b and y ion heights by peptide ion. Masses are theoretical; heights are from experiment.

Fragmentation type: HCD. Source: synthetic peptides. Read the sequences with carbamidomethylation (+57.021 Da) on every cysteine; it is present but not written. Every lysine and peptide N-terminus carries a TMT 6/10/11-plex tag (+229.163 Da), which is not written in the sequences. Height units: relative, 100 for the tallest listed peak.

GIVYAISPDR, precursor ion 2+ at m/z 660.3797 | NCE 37
[175.119,100] "y1", [287.192,29] "b1", [290.146,1] "y2"
[387.199,14] "y3", [400.276,45] "b2", [474.231,12] "y4"
[499.344,50] "b3", [587.315,7] "y5", [658.352,15] "y6"
[662.407,54] "b4", [733.445,81] "b5", [821.415,23] "y7"
[846.529,31] "b6", [920.484,27] "y8", [933.561,22] "b7"
[1033.568,10] "y9", [1145.640,18] "b9"

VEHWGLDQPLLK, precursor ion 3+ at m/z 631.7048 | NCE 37
[298.174,12] "b3++", [329.239,13] "b1", [350.252,18] "y4++"
[376.276,74] "y1", [391.213,18] "b4++", [414.281,2] "y5++"
[419.724,81] "b5++", [458.281,29] "b2", [476.266,14] "b6++"
[489.360,70] "y2", [533.780,81] "b7++", [595.340,81] "b3"
[597.809,37] "b8++", [602.444,31] "y3", [646.335,8] "b9++"
[699.497,100] "y4", [781.419,8] "b4", [827.555,6] "y5"
[838.441,9] "b5", [942.582,7] "y6", [951.525,3] "b6"
[1066.552,11] "b7", [1112.688,3] "y8", [1194.610,3] "b8"

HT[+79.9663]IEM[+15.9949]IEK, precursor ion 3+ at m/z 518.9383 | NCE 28
[274.625,2] "b2++", [309.705,5] "y3++", [331.167,4] "b3++"
[367.229,12] "b1", [376.276,45] "y1", [383.223,10] "y4++"
[395.689,22] "b4++", [447.744,5] "y5++", [469.206,59] "b5++"
[505.318,100] "y2", [525.748,5] "b6++", [548.243,4] "b2"
[590.270,2] "b7++", [618.402,45] "y3", [661.327,1] "b3"
[765.438,7] "y4", [790.370,8] "b4", [894.480,2] "y5"
[937.405,4] "b5"

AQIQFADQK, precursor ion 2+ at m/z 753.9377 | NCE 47
[301.207,93] "b1", [376.276,19] "y1", [429.266,100] "b2"
[504.334,23] "y2", [542.350,19] "b3", [619.361,4] "y3"
[670.409,16] "b4", [690.398,3] "y4", [817.477,3] "b5"
[837.467,3] "y5", [1003.541,2] "b7"

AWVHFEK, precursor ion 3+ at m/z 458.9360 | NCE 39
[301.207,53] "b1", [362.211,19] "b4++", [376.276,48] "y1"
[395.226,14] "y4++", [435.745,1] "b5++", [487.287,100] "b2"
[500.266,1] "b6++", [505.318,55] "y2", [586.355,71] "b3"
[652.387,46] "y3", [723.414,4] "b4", [789.446,5] "y4"